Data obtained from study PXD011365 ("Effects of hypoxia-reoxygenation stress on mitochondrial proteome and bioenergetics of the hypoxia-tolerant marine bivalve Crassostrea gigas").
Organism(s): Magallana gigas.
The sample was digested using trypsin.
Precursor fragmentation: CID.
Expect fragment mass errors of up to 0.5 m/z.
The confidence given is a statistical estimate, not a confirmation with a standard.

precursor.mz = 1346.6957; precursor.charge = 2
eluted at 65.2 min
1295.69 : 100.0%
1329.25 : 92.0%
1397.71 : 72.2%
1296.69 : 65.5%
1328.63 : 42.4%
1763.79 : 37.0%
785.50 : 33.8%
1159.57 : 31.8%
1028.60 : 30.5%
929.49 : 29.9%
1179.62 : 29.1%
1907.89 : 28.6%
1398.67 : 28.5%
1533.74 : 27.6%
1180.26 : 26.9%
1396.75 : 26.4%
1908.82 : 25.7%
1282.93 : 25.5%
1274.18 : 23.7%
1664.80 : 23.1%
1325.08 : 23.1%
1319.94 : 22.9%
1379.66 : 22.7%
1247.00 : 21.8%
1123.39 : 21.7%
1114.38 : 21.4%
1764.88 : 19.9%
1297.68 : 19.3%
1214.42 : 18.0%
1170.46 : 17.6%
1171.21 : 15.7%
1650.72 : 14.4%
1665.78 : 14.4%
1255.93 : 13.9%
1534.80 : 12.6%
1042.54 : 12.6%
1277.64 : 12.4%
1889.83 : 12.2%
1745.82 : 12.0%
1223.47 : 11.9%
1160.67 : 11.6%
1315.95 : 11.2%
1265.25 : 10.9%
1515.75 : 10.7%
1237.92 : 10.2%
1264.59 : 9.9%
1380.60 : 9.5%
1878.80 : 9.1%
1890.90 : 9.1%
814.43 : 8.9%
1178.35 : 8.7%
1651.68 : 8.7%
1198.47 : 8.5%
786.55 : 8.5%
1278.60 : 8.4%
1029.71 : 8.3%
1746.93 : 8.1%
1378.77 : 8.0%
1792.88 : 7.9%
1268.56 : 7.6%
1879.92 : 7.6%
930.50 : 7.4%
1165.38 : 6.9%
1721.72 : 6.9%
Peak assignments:
785.50: y7
786.55: y7 isotope
814.43: b7
929.49: b8
930.50: b8 isotope
1028.60: b9
1029.71: b9 isotope
1042.54: y10
1159.57: b10
1160.67: b10 isotope
1178.35: y22(2+)
1179.62: b22(2+)
1268.56: a11
1277.64: y13-18
1295.69: y13
1378.77: y14-18
1379.66: b12-18
1380.60: b12-18 isotope
1396.75: y14
1397.71: b12
1398.67: b12 isotope
1515.75: y15-18
1533.74: y15 or b14-18
1650.72: b15
1651.68: b15 isotope
1664.80: y16
1665.78: y16 isotope
1721.72: b16
1763.79: y17
1764.88: y17 isotope
1792.88: b17
1878.80: y18
1889.83: b18-18
1890.90: b18-18 isotope
1907.89: b18
1908.82: b18 isotope
Ranking:
- VTHLSLYDVMHTPGVAADLSHISTK: 99%
Mods: none; Theoretical neutral mass: 2691.3690 Da; Mass error: +2.9 ppm; Intensity explained: 56%; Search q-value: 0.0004; Order taken from the database: V1-H3, L4-Y7, P13-V15, L19-I22, S23-K25